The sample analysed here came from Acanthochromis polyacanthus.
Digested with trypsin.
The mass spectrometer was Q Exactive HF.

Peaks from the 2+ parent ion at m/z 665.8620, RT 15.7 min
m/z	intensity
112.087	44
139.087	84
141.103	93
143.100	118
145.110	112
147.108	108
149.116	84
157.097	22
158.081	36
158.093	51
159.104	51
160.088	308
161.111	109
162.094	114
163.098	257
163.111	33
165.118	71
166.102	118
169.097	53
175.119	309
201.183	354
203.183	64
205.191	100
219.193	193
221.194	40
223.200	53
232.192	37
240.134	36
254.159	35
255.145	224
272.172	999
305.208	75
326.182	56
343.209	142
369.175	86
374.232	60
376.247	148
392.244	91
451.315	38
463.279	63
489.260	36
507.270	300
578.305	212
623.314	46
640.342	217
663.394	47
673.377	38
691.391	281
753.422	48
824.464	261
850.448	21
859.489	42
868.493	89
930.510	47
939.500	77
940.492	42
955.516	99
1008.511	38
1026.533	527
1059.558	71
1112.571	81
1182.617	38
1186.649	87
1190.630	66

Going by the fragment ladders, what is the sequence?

The precursor at m/z 665.8620 with charge 2+ has a neutral mass of 1329.709 Da.

With water plus a proton (19.018) as the starting point, the y ladder from the C-terminus reads:
y1 175.119: +156.101 = R
y2 272.172: +97.053 = P
y 640.342: +368.170 = an unassigned stretch
y 753.422: +113.080 = L/I
y 824.464: +71.042 = A
y 939.500: +115.036 = D
Subtracting the last y ion from MH+: 391.22 = S with the terminal +304.21

b ladder as read from the N-terminus, with a proton (1.007) as the base:
b1 392.244: +391.237 = S with the terminal +304.21
b2 507.270: +115.026 = D
b3 578.305: +71.035 = A
b4 691.391: +113.086 = L/I
b6 859.489: +168.098 = a mass that would fit A + P
b7 930.510: +71.021 = A
b8 1059.558: +129.048 = E
Spacing between the final b ion and MH+ minus water: 253.15 = a mass that would fit P + R

Putting the steps together: [iTRAQ8plex]-SDAL<gap 168.098>AEPR. This is not a full sequence. L = Leu or Ile.

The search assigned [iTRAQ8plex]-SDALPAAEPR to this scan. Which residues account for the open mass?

168.098 = PA (calculated 168.090)
The whole peptide comes to 1329.720 Da, against 1329.709 measured.

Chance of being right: 90%
What each peak is: 112.087: immonium R-NH3 | 141.103: internal-PA-CO | 158.093: y1-NH3 | 169.097: internal-PA | 175.119: y1 | 240.134: internal-PAA | 254.159: y2-H2O | 255.145: y2-NH3 | 272.172: y2 | 369.175: internal-PAAE | 392.244: b1 | 489.260: b2-H2O | 507.270: b2 | 578.305: b3 | 623.314: y6-NH3 | 640.342: y6 | 663.394: a4 | 673.377: b4-H2O | 691.391: b4 | 753.422: y7 | 824.464: y8 | 859.489: b6 | 930.510: b7 | 939.500: y9 | 1059.558: b8